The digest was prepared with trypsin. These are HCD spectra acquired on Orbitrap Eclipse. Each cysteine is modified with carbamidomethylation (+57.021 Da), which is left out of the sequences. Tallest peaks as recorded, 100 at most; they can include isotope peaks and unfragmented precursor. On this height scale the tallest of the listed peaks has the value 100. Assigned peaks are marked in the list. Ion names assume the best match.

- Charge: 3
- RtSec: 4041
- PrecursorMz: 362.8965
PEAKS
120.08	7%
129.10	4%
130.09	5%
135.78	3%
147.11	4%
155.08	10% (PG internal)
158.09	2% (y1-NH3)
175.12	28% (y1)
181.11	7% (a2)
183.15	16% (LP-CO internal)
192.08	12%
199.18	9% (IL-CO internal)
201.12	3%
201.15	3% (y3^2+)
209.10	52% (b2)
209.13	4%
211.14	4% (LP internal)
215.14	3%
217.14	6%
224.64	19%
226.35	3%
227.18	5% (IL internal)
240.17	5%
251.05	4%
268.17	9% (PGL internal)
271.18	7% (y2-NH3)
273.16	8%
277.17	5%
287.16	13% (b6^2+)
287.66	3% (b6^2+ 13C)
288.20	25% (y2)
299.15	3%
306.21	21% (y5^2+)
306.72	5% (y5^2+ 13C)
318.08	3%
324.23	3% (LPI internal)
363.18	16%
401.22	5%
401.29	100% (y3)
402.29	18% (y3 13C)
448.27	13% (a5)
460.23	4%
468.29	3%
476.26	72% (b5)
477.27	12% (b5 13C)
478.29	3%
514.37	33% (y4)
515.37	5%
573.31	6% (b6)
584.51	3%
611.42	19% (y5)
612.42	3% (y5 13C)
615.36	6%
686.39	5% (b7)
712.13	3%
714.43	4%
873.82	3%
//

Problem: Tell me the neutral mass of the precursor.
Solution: Using (m/z − 1.00728) × 3, the mass is 1085.668 Da.

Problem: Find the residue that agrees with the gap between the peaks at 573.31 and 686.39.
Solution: The residue mass of leucine or isoleucine (L/I) is 113.08, which matches the gap of 113.08.

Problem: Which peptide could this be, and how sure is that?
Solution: {"AHPGLPILIR": "99%"}

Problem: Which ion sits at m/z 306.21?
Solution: The identity of the m/z 306.21 peak is y5^2+: the last 5 residues (PILIR), charge 2+.

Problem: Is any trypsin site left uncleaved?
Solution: It has none.